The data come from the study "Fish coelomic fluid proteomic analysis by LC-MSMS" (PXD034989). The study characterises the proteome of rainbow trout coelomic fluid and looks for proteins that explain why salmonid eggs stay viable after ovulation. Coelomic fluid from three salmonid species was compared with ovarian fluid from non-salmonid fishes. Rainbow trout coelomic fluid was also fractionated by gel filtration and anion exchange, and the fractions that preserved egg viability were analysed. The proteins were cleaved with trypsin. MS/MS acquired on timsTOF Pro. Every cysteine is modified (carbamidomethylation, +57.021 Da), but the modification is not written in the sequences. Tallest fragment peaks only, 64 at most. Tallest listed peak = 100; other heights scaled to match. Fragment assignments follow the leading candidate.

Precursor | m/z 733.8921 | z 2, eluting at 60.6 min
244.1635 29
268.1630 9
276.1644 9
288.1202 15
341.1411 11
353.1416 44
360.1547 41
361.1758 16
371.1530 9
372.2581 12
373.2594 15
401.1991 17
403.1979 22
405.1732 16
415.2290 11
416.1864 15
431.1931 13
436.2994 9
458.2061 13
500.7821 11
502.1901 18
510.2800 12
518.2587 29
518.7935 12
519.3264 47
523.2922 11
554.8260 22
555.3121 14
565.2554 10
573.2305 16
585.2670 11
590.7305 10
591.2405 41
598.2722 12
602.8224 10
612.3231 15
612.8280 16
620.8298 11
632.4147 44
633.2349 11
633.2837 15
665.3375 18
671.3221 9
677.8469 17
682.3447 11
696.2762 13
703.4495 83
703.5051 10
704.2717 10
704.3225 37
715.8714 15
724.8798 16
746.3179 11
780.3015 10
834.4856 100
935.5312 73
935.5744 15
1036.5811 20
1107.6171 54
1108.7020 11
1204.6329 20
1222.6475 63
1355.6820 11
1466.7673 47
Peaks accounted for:
244.1635 → y2 +PK
372.2581 → y3 +K
519.3264 → y4 +F
632.4147 → y5 +I
703.4495 → y6 +A
834.4856 → y7 +M
935.5312 → y8 +T
1036.5811 → y9 +T
518.7935 → y9++
1107.6171 → y10 +A
1222.6475 → y11 +D
360.1547 → b3 +LMD
431.1931 → b4 +A
633.2837 → b6 +TT
510.2800 → y9-NH3++
1204.6329 → y11-H2O
602.8224 → y11-H2O++
746.3179 → b7-H2O
403.1979 → a4
724.8798 → precursor-H2O++
1466.7673 → precursor
Likeliest peptide: LMDATTMAIFKPK
Match probability: 99%
PTMs: none | Formula: C66H111N15O18S2 | Calculated mass: 1465.7673 Da | Mass error: +1.6 ppm | Matched intensity: 53%